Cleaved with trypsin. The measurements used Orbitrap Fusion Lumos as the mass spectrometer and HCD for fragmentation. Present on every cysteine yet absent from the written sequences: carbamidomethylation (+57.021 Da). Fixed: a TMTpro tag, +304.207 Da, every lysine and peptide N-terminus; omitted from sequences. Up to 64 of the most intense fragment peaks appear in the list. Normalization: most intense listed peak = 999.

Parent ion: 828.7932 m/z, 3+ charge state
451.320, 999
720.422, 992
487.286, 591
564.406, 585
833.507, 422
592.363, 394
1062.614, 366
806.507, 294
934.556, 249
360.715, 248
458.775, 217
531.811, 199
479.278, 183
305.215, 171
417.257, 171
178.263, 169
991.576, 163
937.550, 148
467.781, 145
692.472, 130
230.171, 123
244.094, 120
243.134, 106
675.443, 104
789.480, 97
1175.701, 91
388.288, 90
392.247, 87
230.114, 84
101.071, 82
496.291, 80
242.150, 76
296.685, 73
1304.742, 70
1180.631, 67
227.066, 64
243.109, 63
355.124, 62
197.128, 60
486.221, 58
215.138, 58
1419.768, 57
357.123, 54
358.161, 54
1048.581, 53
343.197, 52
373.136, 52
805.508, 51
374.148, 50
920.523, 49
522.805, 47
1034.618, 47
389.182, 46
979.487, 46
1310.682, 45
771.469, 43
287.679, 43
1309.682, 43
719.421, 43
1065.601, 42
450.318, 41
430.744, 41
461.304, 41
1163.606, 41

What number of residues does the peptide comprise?
Peptide length = 17 residues.

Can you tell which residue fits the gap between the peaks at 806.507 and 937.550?
Here the gap is 131.043, a match for methionine (M) with its residue mass of 131.040.

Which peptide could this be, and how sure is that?
1. SSIQITGALEDQMNQLK (confident)

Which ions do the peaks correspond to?
101.071 is immonium Q, 197.128 is int IT-H2O, 215.138 is int IT, 230.114 is int TGA, 242.150 is int IQ, 243.109 is int NQ, 243.134 is int LE, 244.094 is int DQ, 305.215 is cleaved tag, 343.197 is int QIT, 355.124 is int EDQ-H2O, 358.161 is int LED, 373.136 is int EDQ, 374.148 is int QMN, 392.247 is b1, 451.320 is y1, 479.278 is b2, 486.221 is int LEDQ, 564.406 is y2, 592.363 is b3, 675.443 is y3-NH3, 720.422 is b4, 789.480 is y4-NH3, 805.508 is a5, 806.507 is y4, 833.507 is b5, 920.523 is y5-NH3, 934.556 is b6, 937.550 is y5, 991.576 is b7, 1034.618 is a8, 1048.581 is y6-NH3, 1062.614 is b8, 1065.601 is y6, 1163.606 is y7-NH3, 1175.701 is b9, 1180.631 is y7, 1304.742 is b10, 1309.682 is y8, 1310.682 is y8+i, 1419.768 is b11

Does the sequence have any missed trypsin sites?
None present.

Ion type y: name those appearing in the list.
y1, y2, y4, y5, y6, y7 and y8.

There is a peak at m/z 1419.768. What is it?
m/z 1419.768 corresponds to b11, i.e. the first 11 residues (SSIQITGALED), charge 1+.